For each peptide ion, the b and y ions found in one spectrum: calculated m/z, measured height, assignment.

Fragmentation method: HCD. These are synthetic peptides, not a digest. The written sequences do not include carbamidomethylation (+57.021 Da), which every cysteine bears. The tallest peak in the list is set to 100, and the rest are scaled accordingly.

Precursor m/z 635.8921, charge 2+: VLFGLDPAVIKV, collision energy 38
- 1171.71 = 2 (y11)
- 1058.62 = 21 (y10)
- 911.56 = 30 (y9)
- 854.53 = 5 (y8)
- 813.45 = 16 (b8)
- 741.45 = 14 (y7)
- 645.36 = 2 (b6)
- 626.42 = 100 (y6)
- 530.33 = 1 (b5)
- 529.37 = 4 (y5)
- 458.33 = 12 (y4)
- 417.25 = 7 (b4)
- 360.23 = 2 (b3)
- 359.27 = 33 (y3)
- 313.72 = 6 (y6++)
- 246.18 = 63 (y2)
- 213.16 = 85 (b2)

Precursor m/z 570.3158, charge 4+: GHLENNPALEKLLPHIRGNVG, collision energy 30
- 1203.73 = 2 (y11)
- 1075.64 = 5 (y10)
- 986.04 = 1 (y18++)
- 962.55 = 13 (y9)
- 946.47 = 2 (b9)
- 921.52 = 6 (y17++)
- 864.50 = 4 (y16++)
- 849.47 = 76 (y8)
- 833.39 = 12 (b8)
- 832.45 = 3 (b15++)
- 807.48 = 30 (y15++)
- 763.92 = 3 (b14++)
- 758.95 = 17 (y14++)
- 752.42 = 11 (y7)
- 735.07 = 2 (b20+++)
- 723.43 = 61 (y13++)
- 715.39 = 8 (b13++)
- 702.05 = 12 (b19+++)
- 695.39 = 13 (y19+++)
- 666.89 = 30 (y12++)
- 665.30 = 100 (b6)
- 658.85 = 8 (b12++)
- 657.70 = 7 (y18+++)
- 615.36 = 23 (y6)
- 602.37 = 18 (y11++)
- 576.67 = 2 (y16+++)
- 555.30 = 3 (b15+++)
- 551.26 = 17 (b5)
- 538.65 = 40 (y15+++)
- 538.32 = 13 (y10++)
- 506.30 = 1 (y14+++)
- 502.27 = 10 (y5)
- 482.62 = 8 (y13+++)
- 481.78 = 7 (y9++)
- 444.93 = 1 (y12+++)
- 437.21 = 9 (b4)
- 425.24 = 36 (y8++)
- 417.20 = 9 (b8++)
- 381.68 = 22 (b7++)
- 376.71 = 5 (y7++)
- 333.15 = 21 (b6++)
- 308.17 = 20 (b3)
- 276.13 = 2 (b5++)
- 219.11 = 2 (b4++)
- 195.09 = 63 (b2)
- 175.11 = 3 (y2)

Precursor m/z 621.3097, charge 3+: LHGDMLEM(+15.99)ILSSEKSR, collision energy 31
- 1195.60 = 6 (y10)
- 1066.56 = 7 (y9)
- 1056.49 = 13 (b9)
- 943.40 = 32 (b8)
- 919.52 = 21 (y8)
- 874.92 = 4 (y15++)
- 806.44 = 82 (y7)
- 796.37 = 25 (b7)
- 777.88 = 1 (y13++)
- 720.37 = 7 (y12++)
- 693.35 = 100 (y6)
- 667.32 = 20 (b6)
- 654.85 = 4 (y11++)
- 606.32 = 28 (y5)
- 598.30 = 2 (y10++)
- 554.24 = 12 (b5)
- 533.78 = 5 (y9++)
- 528.75 = 1 (b9++)
- 519.29 = 5 (y4)
- 472.20 = 18 (b8++)
- 460.26 = 4 (y8++)
- 423.20 = 2 (b4)
- 403.72 = 11 (y7++)
- 398.69 = 4 (b7++)
- 390.25 = 7 (y3)
- 347.18 = 11 (y6++)
- 308.17 = 4 (b3)
- 303.66 = 2 (y5++)
- 262.15 = 4 (y2)
- 251.15 = 47 (b2)
- 212.10 = 4 (b4++)
- 175.12 = 7 (y1)

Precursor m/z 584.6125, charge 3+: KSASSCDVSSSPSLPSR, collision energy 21
- 1096.46 = 19 (b11)
- 1009.43 = 8 (b10)
- 922.39 = 12 (b9)
- 917.47 = 16 (y9)
- 835.36 = 18 (b8)
- 830.44 = 13 (y8)
- 743.40 = 14 (y7)
- 736.29 = 16 (b7)
- 697.32 = 1 (b14++)
- 656.37 = 100 (y6)
- 640.77 = 2 (b13++)
- 621.27 = 2 (b6)
- 597.26 = 1 (b12++)
- 559.32 = 9 (y5)
- 548.73 = 8 (b11++)
- 505.22 = 4 (b10++)
- 472.29 = 4 (y4)
- 461.70 = 20 (b9++)
- 459.24 = 5 (y9++)
- 418.18 = 12 (b8++)
- 415.72 = 3 (y8++)
- 372.21 = 17 (y7++)
- 368.65 = 6 (b7++)
- 359.20 = 18 (y3)
- 328.69 = 74 (y6++)
- 180.11 = 1 (y3++)

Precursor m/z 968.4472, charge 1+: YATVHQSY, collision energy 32
- 805.38 = 9 (y7)
- 787.37 = 19 (b7)
- 734.35 = 17 (y6)
- 700.34 = 51 (b6)
- 633.30 = 11 (y5)
- 572.28 = 70 (b5)
- 534.23 = 100 (y4)
- 435.22 = 7 (b4)
- 397.17 = 15 (y3)
- 336.16 = 34 (b3)
- 235.11 = 15 (b2)
- 182.08 = 11 (y1)